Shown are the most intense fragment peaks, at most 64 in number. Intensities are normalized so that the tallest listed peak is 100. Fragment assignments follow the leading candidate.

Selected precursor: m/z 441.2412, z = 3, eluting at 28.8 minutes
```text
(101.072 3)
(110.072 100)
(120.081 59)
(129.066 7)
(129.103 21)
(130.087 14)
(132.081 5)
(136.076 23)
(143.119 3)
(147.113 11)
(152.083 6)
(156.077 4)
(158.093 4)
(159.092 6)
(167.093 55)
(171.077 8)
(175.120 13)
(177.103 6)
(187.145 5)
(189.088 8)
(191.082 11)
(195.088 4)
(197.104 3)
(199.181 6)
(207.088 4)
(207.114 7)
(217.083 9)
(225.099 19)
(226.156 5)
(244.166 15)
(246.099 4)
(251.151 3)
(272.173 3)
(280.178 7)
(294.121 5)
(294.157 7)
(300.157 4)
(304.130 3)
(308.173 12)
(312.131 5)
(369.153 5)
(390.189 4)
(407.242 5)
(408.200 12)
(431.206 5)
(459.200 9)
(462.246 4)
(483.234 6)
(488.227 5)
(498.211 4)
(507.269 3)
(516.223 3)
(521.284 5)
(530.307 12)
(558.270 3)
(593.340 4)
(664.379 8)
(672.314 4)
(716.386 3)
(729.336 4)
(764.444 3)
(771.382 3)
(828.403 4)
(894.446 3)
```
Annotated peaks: y1 +K = 147.113; y2 +P = 244.166; y6 = 764.444; b2 +HS = 225.099; b3 +S = 312.131; b4 +F = 459.200; b5 +V = 558.270; b6 +N = 672.314; b7 +V = 771.382; b8++ +H(cam) = 483.234; y1-H2O = 129.103; y1-NH3 = 130.087; y2-H2O = 226.156; b2-H2O = 207.088; b3-H2O = 294.121; a2 = 197.104; a4 = 431.206; int(H(cam)L-CO) = 280.178; int(VH(cam)) = 294.157; int(H(cam)L) = 308.173; int(VH(cam)L) = 407.242; int(NVH(cam)) = 408.200; int(VNVH(cam)) = 507.269; int(NVH(cam)L) = 521.284; Imm-H = 110.072; Imm-F = 120.081
Suggested sequence: HSSFVNVH(cam)LPK 70%
Observed mass: 1320.702 Da

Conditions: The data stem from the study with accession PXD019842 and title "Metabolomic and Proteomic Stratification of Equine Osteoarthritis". The sample comes from Equus caballus. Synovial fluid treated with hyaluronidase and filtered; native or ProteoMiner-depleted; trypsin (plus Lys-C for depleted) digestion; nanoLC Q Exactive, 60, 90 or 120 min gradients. The sample: material: synovial fluid; extract: native (no depletion). The protein sample was treated with trypsin for digestion. Recorded on Q Exactive.